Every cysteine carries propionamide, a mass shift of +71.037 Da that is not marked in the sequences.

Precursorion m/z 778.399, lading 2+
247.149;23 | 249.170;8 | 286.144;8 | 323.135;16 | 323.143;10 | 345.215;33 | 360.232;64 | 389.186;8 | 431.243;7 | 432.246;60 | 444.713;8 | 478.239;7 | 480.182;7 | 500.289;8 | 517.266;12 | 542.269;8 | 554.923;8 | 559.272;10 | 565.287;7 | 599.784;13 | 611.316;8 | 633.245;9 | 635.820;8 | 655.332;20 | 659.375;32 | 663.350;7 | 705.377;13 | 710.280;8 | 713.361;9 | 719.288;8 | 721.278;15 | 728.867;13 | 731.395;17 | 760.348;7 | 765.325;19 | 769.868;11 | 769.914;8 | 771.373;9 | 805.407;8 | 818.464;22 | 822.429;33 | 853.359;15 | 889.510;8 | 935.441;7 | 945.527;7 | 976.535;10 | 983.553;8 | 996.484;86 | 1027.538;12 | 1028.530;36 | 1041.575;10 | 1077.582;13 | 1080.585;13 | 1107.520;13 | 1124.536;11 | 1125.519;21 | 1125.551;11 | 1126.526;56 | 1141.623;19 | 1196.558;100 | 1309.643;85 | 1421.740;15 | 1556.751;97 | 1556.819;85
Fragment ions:
m/z 247.149: b2
m/z 345.215: y3
m/z 360.232: b3
m/z 432.246: y4
m/z 655.332: y11 2+
m/z 659.375: y6
m/z 728.867: y12 2+
m/z 769.868: parent-NH3 2+
m/z 805.407: y7-NH3
m/z 822.429: y7
m/z 996.484: y8
m/z 1107.520: b9-NH3
m/z 1124.536: b9
m/z 1125.519: y9
m/z 1196.558: y10
m/z 1309.643: y11
Sequence: VFLAECYNLSPTK (very high, 99%)
Mods: only the fixed ones
Formula: C71H110N16O21S
Theoretical neutral mass: 1554.7752 Da
Backbone bonds with an ion: 9 of 12
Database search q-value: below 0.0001
From protein: NT-3 growth factor receptor (NTRK3, Q16288)
Position in protein: 552-564
Measured neutral mass: 1554.783 Da
Order not fixed by the main ion series: N8-L9, P11-K13

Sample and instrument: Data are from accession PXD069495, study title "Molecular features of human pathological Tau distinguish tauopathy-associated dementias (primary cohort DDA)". The sample comes from Homo sapiens. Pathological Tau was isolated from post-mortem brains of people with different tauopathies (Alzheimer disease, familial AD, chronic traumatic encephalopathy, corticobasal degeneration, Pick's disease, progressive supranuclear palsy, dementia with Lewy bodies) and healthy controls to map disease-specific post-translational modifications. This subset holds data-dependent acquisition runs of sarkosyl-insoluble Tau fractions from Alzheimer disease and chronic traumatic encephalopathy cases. Conditions of this sample: material: cerebral cortex; clinical group: chronic traumatic encephalopathy; extract: sarkosyl-insoluble fraction. The peptides result from digestion with trypsin. Spectra were acquired on timsTOF Pro.